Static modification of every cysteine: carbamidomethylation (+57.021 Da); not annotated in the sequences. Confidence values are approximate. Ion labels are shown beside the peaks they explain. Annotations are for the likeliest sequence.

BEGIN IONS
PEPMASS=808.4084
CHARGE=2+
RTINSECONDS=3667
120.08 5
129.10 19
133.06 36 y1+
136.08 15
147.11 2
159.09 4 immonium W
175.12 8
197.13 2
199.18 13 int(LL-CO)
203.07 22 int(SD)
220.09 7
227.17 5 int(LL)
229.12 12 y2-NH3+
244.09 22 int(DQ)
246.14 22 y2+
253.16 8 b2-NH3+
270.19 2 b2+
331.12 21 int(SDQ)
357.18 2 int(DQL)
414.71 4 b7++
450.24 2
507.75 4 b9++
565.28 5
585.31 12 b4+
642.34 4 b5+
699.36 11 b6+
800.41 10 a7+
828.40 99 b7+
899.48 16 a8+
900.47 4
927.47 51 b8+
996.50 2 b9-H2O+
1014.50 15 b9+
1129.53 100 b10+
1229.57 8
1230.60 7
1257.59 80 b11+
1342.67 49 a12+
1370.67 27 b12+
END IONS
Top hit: IREWGGEVSDQLLN
Chance of being right: 99%
Runners-up: none
Monoisotopic mass: 1614.8002 Da | Precursor error: +1.3 ppm | Intensity explained: 89% | Observed mass: 1614.802 Da | Residues whose order the peaks leave open: I1-R2, E3-W4

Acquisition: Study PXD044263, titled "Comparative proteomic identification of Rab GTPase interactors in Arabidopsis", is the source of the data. The sample was prepared from Arabidopsis thaliana. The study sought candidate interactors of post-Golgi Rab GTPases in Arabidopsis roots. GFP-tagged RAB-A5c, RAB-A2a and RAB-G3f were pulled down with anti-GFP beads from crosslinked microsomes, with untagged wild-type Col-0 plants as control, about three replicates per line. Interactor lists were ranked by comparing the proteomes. Protein digestion was performed with trypsin. What were the spectra measured on? Q Exactive.